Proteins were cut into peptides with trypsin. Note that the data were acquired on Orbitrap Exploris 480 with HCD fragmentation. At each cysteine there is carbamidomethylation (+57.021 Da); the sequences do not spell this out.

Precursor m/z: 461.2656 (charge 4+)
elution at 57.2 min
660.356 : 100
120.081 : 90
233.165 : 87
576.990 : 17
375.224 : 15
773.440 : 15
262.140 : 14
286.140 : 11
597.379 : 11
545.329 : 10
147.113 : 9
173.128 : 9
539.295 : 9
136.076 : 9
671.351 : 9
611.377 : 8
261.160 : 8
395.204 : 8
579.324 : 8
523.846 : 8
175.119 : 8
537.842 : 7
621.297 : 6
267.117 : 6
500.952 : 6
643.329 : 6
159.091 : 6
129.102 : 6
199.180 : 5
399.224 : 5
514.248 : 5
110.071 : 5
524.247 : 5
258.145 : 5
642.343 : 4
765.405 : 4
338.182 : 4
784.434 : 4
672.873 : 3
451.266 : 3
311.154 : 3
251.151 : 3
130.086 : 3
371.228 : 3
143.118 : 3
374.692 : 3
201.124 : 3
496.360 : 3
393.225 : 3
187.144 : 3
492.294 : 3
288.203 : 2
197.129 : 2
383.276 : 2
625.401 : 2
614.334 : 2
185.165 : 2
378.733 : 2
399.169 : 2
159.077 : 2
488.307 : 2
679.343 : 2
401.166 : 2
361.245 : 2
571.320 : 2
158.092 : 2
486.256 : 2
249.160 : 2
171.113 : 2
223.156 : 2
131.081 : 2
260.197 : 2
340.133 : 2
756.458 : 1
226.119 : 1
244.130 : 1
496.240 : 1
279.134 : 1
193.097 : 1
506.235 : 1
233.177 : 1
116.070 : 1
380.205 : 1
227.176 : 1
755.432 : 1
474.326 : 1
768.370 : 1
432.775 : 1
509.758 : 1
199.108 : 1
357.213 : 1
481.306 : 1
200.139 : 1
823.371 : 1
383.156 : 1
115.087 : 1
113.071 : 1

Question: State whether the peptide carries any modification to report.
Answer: No modifications to list.

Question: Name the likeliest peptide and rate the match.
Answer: LIDRPIRPLFPEGYR, 99%

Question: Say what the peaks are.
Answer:
ion	m/z
immonium F	120.081
immonium Y	136.076
y1-NH3	158.092
y1	175.119
a2	199.180
b2	227.176
y5 2+	311.154
y2	338.182
y3	395.204
b7 2+	432.775
y12 3+	500.952
y4-H2O	506.235
y4	524.247
b9 2+	537.842
y13 3+	539.295
y14 3+	576.990
b10 2+	611.377
y5	621.297
y11 2+	672.873
y6	768.370

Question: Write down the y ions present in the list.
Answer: y1, y2, y3, y4, y5, y6, y11, y12, y13 and y14.

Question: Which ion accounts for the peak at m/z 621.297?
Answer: That peak, m/z 621.297, is y5: the last 5 residues (PEGYR), charge 1+.

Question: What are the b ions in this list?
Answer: b2, b7, b9 and b10.

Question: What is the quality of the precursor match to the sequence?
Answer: With a calculated m/z of 461.2651, the error comes to +1.1 ppm.